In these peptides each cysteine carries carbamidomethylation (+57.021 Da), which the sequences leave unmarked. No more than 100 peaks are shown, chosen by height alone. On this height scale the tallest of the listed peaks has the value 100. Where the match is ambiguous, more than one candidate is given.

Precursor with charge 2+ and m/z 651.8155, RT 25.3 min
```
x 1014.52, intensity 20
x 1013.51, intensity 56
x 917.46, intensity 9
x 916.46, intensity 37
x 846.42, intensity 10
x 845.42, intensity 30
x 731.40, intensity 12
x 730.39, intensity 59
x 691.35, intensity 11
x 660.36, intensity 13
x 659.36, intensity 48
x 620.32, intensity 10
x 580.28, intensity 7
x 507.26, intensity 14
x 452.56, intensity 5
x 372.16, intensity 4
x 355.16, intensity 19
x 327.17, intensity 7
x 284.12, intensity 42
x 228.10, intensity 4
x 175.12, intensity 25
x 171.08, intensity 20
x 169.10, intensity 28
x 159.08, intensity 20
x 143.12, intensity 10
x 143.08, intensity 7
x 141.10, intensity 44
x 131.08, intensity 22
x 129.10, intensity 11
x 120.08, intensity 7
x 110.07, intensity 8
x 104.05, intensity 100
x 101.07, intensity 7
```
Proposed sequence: none found

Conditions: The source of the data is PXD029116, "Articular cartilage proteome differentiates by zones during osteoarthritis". The material is from Homo sapiens. Experimental condition: material: articular cartilage; extract: superficial zone. Digestion: trypsin. The instrument in this experiment was Q Exactive.